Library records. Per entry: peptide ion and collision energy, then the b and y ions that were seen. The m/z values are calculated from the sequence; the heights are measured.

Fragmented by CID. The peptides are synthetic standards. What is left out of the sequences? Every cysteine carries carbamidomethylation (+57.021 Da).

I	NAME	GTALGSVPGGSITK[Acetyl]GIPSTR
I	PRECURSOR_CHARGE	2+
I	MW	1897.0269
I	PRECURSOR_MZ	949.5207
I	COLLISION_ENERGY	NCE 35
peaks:
mz: 363.199; height: 2; label: y3+
mz: 400.219; height: 1; label: b5+
mz: 460.251; height: 41; label: y4+
mz: 551.317; height: 6; label: y10++
mz: 573.336; height: 2; label: y5+
mz: 586.320; height: 11; label: b7+
mz: 630.357; height: 10; label: y6+
mz: 656.865; height: 4; label: y13++
mz: 706.399; height: 2; label: y14++
mz: 740.394; height: 1; label: b9+
mz: 778.426; height: 3; label: y16++
mz: 797.415; height: 1; label: b10+
mz: 800.462; height: 2; label: y7+
mz: 811.941; height: 1; label: b18++
mz: 834.968; height: 4; label: y17++
mz: 870.486; height: 2; label: y18++
mz: 884.447; height: 2; label: b11+
mz: 901.510; height: 5; label: y8+
mz: 997.531; height: 2; label: b12+
mz: 1014.594; height: 2; label: y9+
mz: 1098.579; height: 2; label: b13+
mz: 1101.626; height: 2; label: y10+
mz: 1158.648; height: 3; label: y11+
mz: 1215.669; height: 2; label: y12+
mz: 1268.684; height: 3; label: b14+
mz: 1312.722; height: 100; label: y13+
mz: 1325.706; height: 1; label: b15+
mz: 1411.790; height: 2; label: y14+
mz: 1438.790; height: 20; label: b16+
mz: 1498.822; height: 1; label: y15+
mz: 1555.844; height: 2; label: y16+

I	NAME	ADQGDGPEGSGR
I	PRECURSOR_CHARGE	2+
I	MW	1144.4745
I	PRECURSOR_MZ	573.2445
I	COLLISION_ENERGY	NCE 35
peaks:
mz: 175.119; height: 4; label: y1+
mz: 232.140; height: 10; label: y2+
mz: 301.648; height: 4; label: y6++
mz: 315.130; height: 8; label: b3+
mz: 319.172; height: 10; label: y3+
mz: 330.159; height: 4; label: y7++
mz: 372.151; height: 10; label: b4+
mz: 376.194; height: 40; label: y4+
mz: 416.183; height: 2; label: y9++
mz: 480.212; height: 100; label: y10++
mz: 487.178; height: 33; label: b5+
mz: 505.237; height: 8; label: y5+
mz: 537.726; height: 23; label: y11++
mz: 544.200; height: 21; label: b6+
mz: 602.289; height: 29; label: y6+
mz: 641.253; height: 6; label: b7+
mz: 659.311; height: 58; label: y7+
mz: 770.295; height: 15; label: b8+
mz: 774.338; height: 17; label: y8+
mz: 831.359; height: 50; label: y9+
mz: 914.349; height: 6; label: b10+
mz: 959.418; height: 6; label: y10+
mz: 971.370; height: 4; label: b11+

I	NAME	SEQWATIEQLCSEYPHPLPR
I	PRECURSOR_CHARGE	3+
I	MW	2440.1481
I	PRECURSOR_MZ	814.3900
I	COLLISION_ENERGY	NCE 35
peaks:
mz: 272.172; height: 5; label: y2+
mz: 310.187; height: 7; label: y5++
mz: 345.140; height: 12; label: b3+
mz: 358.714; height: 6; label: y6++
mz: 385.256; height: 2; label: y3+
mz: 440.245; height: 13; label: y7++
mz: 482.309; height: 25; label: y4+
mz: 504.767; height: 1; label: y8++
mz: 531.220; height: 20; label: b4+
mz: 548.283; height: 7; label: y9++
mz: 602.257; height: 24; label: b5+
mz: 619.367; height: 3; label: y5+
mz: 628.298; height: 13; label: y10++
mz: 684.840; height: 25; label: y11++
mz: 703.305; height: 15; label: b6+
mz: 716.420; height: 16; label: y6+
mz: 748.869; height: 31; label: y12++
mz: 869.933; height: 40; label: y14++
mz: 879.484; height: 6; label: y7+
mz: 920.457; height: 93; label: y15++
mz: 945.431; height: 5; label: b8+
mz: 955.975; height: 100; label: y16++
mz: 980.431; height: 3; label: b16++
mz: 1008.526; height: 3; label: y8+
mz: 1028.957; height: 3; label: b17++
mz: 1049.015; height: 96; label: y17++
mz: 1073.490; height: 5; label: b9+
mz: 1085.499; height: 4; label: b18++
mz: 1095.558; height: 4; label: y9+
mz: 1113.044; height: 31; label: y18++
mz: 1134.026; height: 16; label: b19++
mz: 1177.565; height: 1; label: y19++
mz: 1186.574; height: 6; label: b10+
mz: 1255.589; height: 3; label: y10+
mz: 1368.673; height: 2; label: y11+
mz: 1562.679; height: 2; label: b13+

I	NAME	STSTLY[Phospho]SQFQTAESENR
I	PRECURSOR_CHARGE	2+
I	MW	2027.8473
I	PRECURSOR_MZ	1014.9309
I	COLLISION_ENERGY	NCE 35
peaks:
mz: 289.162; height: 5; label: y2+
mz: 418.204; height: 6; label: y3+
mz: 490.251; height: 4; label: b5+
mz: 505.237; height: 51; label: y4+
mz: 605.278; height: 1; label: y10++
mz: 634.279; height: 44; label: y5+
mz: 648.794; height: 4; label: y11++
mz: 705.316; height: 44; label: y6+
mz: 733.280; height: 9; label: b6+
mz: 770.309; height: 3; label: y12++
mz: 806.364; height: 81; label: y7+
mz: 820.312; height: 7; label: b7+
mz: 826.851; height: 12; label: y13++
mz: 877.375; height: 19; label: y14++
mz: 920.891; height: 17; label: y15++
mz: 934.422; height: 67; label: y8+
mz: 948.371; height: 27; label: b8+
mz: 971.415; height: 12; label: y16++
mz: 1081.491; height: 67; label: y9+
mz: 1095.439; height: 24; label: b9+
mz: 1209.549; height: 24; label: y10+
mz: 1223.498; height: 30; label: b10+
mz: 1296.582; height: 100; label: y11+
mz: 1324.546; height: 13; label: b11+
mz: 1395.583; height: 12; label: b12+
mz: 1524.625; height: 28; label: b13+
mz: 1539.611; height: 54; label: y12+
mz: 1611.657; height: 3; label: b14+
mz: 1652.695; height: 7; label: y13+
mz: 1740.700; height: 7; label: b15+
mz: 1753.743; height: 1; label: y14+
mz: 1854.743; height: 5; label: b16+

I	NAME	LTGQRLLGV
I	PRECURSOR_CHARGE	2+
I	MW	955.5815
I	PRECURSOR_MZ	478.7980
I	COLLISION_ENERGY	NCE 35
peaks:
mz: 175.108; height: 40; label: y2+
mz: 215.139; height: 33; label: b2+
mz: 288.192; height: 17; label: y3+
mz: 335.206; height: 2; label: b6++
mz: 371.732; height: 18; label: y7++
mz: 391.748; height: 32; label: b7++
mz: 400.219; height: 7; label: b4+
mz: 401.276; height: 12; label: y4+
mz: 420.259; height: 40; label: b8++
mz: 422.256; height: 25; label: y8++
mz: 556.320; height: 12; label: b5+
mz: 557.377; height: 15; label: y5+
mz: 669.404; height: 38; label: b6+
mz: 685.436; height: 5; label: y6+
mz: 742.457; height: 100; label: y7+
mz: 782.488; height: 100; label: b7+
mz: 839.510; height: 18; label: b8+
mz: 843.505; height: 13; label: y8+

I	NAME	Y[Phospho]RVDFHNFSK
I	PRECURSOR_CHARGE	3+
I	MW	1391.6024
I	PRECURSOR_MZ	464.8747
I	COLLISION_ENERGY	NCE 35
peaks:
mz: 147.113; height: 4; label: y1+
mz: 234.145; height: 2; label: y2+
mz: 307.620; height: 1; label: b4++
mz: 316.661; height: 13; label: y5++
mz: 381.213; height: 13; label: y3+
mz: 390.195; height: 100; label: y6++
mz: 400.138; height: 2; label: b2+
mz: 447.709; height: 3; label: y7++
mz: 449.684; height: 8; label: b6++
mz: 495.256; height: 19; label: y4+
mz: 497.243; height: 2; label: y8++
mz: 499.206; height: 2; label: b3+
mz: 506.705; height: 12; label: b7++
mz: 580.240; height: 5; label: b8++
mz: 614.233; height: 84; label: b4+
mz: 623.756; height: 12; label: b9++
mz: 632.315; height: 13; label: y5+
mz: 761.302; height: 6; label: b5+
mz: 898.361; height: 1; label: b6+